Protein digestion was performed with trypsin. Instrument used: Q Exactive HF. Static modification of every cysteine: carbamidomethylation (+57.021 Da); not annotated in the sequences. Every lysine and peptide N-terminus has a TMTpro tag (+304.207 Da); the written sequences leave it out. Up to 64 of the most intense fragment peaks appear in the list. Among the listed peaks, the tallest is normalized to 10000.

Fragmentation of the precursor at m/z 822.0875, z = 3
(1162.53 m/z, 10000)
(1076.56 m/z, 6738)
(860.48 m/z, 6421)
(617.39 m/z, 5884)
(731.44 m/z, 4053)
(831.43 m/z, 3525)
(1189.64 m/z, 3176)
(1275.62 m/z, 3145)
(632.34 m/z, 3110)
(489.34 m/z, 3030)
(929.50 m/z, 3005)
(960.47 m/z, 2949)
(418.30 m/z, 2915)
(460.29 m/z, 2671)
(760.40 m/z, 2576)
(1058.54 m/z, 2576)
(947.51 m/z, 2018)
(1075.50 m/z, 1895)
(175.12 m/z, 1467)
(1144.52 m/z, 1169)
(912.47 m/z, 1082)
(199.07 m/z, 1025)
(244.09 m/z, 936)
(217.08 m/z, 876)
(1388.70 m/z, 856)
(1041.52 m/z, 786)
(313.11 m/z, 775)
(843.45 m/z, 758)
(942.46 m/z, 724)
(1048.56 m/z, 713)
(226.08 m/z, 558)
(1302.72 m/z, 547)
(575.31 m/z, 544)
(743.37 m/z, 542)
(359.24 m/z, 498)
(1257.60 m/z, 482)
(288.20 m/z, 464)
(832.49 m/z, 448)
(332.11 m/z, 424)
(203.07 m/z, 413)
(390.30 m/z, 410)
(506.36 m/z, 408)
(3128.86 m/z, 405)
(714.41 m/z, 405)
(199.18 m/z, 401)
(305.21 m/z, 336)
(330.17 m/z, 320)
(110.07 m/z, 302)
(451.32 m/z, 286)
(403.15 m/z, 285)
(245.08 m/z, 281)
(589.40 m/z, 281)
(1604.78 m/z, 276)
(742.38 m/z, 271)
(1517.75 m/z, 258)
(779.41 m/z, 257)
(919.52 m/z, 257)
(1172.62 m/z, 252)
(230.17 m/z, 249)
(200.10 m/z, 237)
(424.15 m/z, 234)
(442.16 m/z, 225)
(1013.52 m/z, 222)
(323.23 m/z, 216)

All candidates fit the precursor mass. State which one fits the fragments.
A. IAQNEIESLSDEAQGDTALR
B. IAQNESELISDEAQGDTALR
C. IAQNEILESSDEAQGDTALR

Choose B, IAQNESELISDEAQGDTALR.

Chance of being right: 99%
Annotation:
y1	175.12
int. ES-H2O	199.07
int. AQ	200.10
int. SD	203.07
int. ES	217.08
int. NE-H2O	226.08
int. NE	244.09
int. DE	245.08
y2	288.20
tag ion	305.21
int. SEL	330.17
int. SDE	332.11
y3	359.24
a1	390.30
int. SDEA	403.15
b1	418.30
y4	460.29
b2	489.34
y5	575.31
a3	589.40
b3	617.39
y6	632.34
b4-NH3	714.41
b4	731.44
y7-H2O	742.38
y7-NH3	743.37
y7	760.40
y8	831.43
a5	832.49
b5-NH3	843.45
b5	860.48
a6	919.52
b6-H2O	929.50
y9-H2O	942.46
b6	947.51
y9	960.47
a7	1048.56
b7-H2O	1058.54
y10	1075.50
b7	1076.56
y11-H2O	1144.52
y11	1162.53
b8-NH3	1172.62
b8	1189.64
y12-H2O	1257.60
y12	1275.62
b9	1302.72
y13	1388.70
y14	1517.75
y15	1604.78